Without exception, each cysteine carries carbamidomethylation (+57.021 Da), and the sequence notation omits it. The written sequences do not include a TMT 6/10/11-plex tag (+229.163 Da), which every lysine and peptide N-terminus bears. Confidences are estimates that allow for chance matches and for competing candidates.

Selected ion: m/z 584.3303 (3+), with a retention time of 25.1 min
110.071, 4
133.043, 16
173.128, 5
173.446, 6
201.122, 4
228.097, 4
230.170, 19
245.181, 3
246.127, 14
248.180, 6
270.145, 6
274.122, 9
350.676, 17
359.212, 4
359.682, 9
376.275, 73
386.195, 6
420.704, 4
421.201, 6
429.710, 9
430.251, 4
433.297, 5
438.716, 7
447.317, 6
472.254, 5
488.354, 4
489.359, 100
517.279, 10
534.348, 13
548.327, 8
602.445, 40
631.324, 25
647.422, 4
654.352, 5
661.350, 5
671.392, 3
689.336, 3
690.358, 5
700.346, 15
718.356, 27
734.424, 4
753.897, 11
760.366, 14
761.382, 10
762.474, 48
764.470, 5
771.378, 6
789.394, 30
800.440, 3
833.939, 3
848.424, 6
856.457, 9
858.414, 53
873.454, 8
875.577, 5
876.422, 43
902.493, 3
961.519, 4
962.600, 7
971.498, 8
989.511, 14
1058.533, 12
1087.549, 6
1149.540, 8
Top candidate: EASNSASLCILK
Posterior probability: 99%
PTMs: only the fixed ones | Precursor error: -0.6 ppm | Backbone bonds with an ion: 11 of 11 | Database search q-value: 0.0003 | Observed mass: 1749.969 Da
Matched peaks: 376.275 y1 | 489.359 y2 | 245.181 y2++ | 602.445 y3 | 762.474 y4 | 962.600 y6 | 359.212 b1 | 430.251 b2 | 517.279 b3 | 631.324 b4 | 718.356 b5 | 789.394 b6 | 876.422 b7 | 989.511 b8 | 1149.540 b9 | 700.346 b5-H2O | 771.378 b6-H2O | 858.414 b7-H2O | 971.498 b8-H2O | 690.358 a5 | 848.424 a7 | 961.519 a8 | 173.128 internal SL-CO | 201.122 internal SL | 246.127 internal LC-CO | 274.122 internal LC | 133.043 imm(C(cam)) | 230.170 cleaved tag

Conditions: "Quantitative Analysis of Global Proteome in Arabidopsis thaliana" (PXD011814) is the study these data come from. Sample from Arabidopsis thaliana. Experimental condition: material: seedling. Proteolytic enzyme: trypsin. The mass spectrometer used was Q Exactive, with HCD as the fragmentation method.